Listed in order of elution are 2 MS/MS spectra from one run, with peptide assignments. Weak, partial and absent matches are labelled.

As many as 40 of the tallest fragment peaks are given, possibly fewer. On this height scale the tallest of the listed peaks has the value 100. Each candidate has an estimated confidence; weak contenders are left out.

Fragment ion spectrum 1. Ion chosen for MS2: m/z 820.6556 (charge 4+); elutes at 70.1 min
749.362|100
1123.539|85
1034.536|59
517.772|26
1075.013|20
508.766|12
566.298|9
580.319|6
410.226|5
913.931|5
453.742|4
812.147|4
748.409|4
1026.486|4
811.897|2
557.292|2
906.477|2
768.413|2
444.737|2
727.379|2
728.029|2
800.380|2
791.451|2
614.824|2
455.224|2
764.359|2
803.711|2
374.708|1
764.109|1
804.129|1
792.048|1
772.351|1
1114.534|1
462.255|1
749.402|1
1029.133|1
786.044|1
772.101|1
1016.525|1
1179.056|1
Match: GRPAPTPAASQPPPQPEM(ox)PDLSHLTEEERK
Match confidence: 90%
Chemical formula: C140H223N41O48S
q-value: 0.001
Precursor neutral mass: 3278.593 Da
Matched peaks:
749.36  y19+++
1123.54  y19++
1034.54  b11
517.77  b11++
1075.01  y18++
508.77  b11-H2O++
566.30  b12++
580.32  b6
410.23  b9++
453.74  b10++
748.41  b8
1026.49  y17++
557.29  b12-H2O++
906.48  b10
444.74  b10-H2O++
727.38  b15++
614.82  b13++
455.22  int PAASQ
374.71  b8++
792.05  y20+++
1114.53  y19-H2O++
1016.53  b11-H2O
1179.06  y20-NH3++

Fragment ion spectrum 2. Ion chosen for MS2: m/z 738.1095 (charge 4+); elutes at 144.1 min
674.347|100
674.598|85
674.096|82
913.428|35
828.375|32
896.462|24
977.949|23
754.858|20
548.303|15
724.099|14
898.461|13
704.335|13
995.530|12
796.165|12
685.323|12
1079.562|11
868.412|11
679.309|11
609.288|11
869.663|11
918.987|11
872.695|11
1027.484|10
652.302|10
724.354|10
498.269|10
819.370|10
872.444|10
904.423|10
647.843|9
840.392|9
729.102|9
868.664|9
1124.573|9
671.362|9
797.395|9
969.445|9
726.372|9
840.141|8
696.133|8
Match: HSHSFLPFSGGARNC(cam)IGKQFAM(ox)NELK
Match confidence: 25%
Other candidates: none of these, probability 75%
Precursor neutral mass: 2948.409 Da
Matched peaks:
913.43  b17++
828.38  b15++
868.41  y7
609.29  b17+++
819.37  b15-H2O++
904.42  b17-H2O++
647.84  y11++
1124.57  y9

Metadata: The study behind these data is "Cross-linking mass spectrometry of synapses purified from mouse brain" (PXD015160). Material from Mus musculus was analysed. The sample: material: hippocampal synaptosomes; treatment: DSSO cross-linking. Digested with trypsin. Acquisition details: instrument LTQ Orbitrap, fragmentation CID.